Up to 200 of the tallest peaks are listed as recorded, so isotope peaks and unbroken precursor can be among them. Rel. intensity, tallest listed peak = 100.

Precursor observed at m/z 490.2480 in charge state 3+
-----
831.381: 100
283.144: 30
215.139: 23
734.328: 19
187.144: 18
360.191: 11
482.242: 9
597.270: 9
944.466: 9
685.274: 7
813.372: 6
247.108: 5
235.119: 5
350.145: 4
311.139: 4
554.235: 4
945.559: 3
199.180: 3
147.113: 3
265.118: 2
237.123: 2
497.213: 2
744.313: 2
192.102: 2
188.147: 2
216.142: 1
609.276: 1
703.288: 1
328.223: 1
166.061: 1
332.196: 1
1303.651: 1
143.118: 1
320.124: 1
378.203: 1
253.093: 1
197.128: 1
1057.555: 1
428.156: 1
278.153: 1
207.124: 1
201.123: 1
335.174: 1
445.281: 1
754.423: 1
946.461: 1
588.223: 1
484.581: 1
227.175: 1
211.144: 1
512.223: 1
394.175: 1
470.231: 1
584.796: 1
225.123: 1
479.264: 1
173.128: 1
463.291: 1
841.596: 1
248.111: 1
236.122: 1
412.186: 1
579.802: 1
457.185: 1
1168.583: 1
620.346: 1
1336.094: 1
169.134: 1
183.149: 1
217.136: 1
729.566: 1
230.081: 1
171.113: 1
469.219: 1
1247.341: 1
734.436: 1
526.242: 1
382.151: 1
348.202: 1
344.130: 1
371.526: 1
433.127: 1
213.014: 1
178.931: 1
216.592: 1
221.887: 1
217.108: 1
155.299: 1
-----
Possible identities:
- FYTLIPHDFGMK [0.99]
Elemental formula: C71H101N15O17S
Calculated monoisotopic mass: 1467.7221 Da
Error: +0.1 ppm
Matched intensity: 92%
Bond coverage: 10 of 11
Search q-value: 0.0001
Organism: Mus musculus
Neutral mass: 1467.722 Da
Fragment matches:
147.113 → y1
278.153 → y2
335.174 → y3
482.242 → y4
597.270 → y5
734.328 → y6
831.381 → y7
944.466 → y8
1057.555 → y9
579.802 → y10^2+
311.139 → b2
412.186 → b3
813.372 → y7-18
1303.651 → y11-18
394.175 → b3-18
620.346 → b5-18
283.144 → a2
183.149 → internal-IP-28
187.144 → internal-TL-28
197.128 → internal-TL-18
199.180 → internal-LI-28
207.124 → internal-PH-28
211.144 → internal-IP
215.139 → internal-TL
227.175 → internal-LI
235.119 → internal-PH
237.123 → internal-YT-28
247.108 → internal-YT-18
253.093 → internal-HD
265.118 → internal-YT
320.124 → internal-DFG
328.223 → internal-TLI
348.202 → internal-IPH
350.145 → internal-PHD
360.191 → internal-YTL-18
378.203 → internal-YTL
457.185 → internal-HDFG
497.213 → internal-PHDF
554.235 → internal-PHDFG
685.274 → internal-PHDFGM
188.147 → internal-TL-28 isotope
216.142 → internal-TL isotope
236.122 → internal-PH isotope
248.111 → internal-YT-18 isotope

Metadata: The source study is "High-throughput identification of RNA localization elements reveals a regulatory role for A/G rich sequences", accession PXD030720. Sampled organism(s): Mus musculus. Proteolysis was carried out with trypsin. Measured on Q Exactive HF. Multiply charged fragments may be listed at their singly charged m/z, since the data were charge-deconvoluted.